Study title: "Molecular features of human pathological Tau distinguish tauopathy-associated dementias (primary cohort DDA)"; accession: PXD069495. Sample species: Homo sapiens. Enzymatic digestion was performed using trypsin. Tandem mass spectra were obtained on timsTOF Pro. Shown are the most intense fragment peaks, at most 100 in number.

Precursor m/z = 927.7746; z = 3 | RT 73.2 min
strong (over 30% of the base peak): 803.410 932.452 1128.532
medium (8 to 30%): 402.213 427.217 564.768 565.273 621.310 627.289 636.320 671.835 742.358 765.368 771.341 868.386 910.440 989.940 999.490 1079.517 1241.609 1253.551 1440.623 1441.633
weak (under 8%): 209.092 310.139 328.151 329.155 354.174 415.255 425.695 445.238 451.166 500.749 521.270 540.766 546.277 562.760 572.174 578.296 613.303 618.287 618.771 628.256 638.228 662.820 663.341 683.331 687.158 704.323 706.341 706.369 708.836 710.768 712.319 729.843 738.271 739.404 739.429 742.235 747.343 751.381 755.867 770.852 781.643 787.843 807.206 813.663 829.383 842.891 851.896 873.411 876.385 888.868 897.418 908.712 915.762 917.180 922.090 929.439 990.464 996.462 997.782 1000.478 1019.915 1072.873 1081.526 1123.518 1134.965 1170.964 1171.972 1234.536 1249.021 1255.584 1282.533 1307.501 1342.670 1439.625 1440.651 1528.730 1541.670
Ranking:
  AYHEQLSVAEITN[+0.9840]AC[+71.0371]FEPANQM[+15.9949]VK, probability 95%
PTMs: deamidation on N13, propionamide on C15 and oxidation on M22
Error: +8.4 ppm
Cleavages seen: 12 of 23
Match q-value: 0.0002
Measured neutral mass: 2780.302 Da
Peak labels:
- y4, 521.27
- y6, 706.37
- y7, 803.41
- y7 2+, 402.21
- y8, 932.45
- y9, 1079.52
- y10, 1253.55
- y10 2+, 627.29
- y12, 1439.63
- y13 2+, 770.85
- b6, 742.36
- b7, 829.38
- b9, 999.49
- b10, 1128.53
- b10 2+, 564.77
- b11, 1241.61
- b11 2+, 621.31
- b12, 1342.67
- b12 2+, 671.84
- b14, 1528.73
- b15 2+, 851.90
- b17 2+, 989.94
- y5-NH3, 618.29
- y10-NH3 2+, 618.77
- b8-H2O, 910.44
- b12-H2O 2+, 662.82
- b13-NH3, 1440.65
- b14-H2O 2+, 755.87
- b15-H2O 2+, 842.89
- p-NH3 3+, 922.09
- internal-C[+71.0371]FE, 451.17
- b10 2+ 13C, 565.27
- y12 13C, 1440.62
- y12 13C2, 1441.63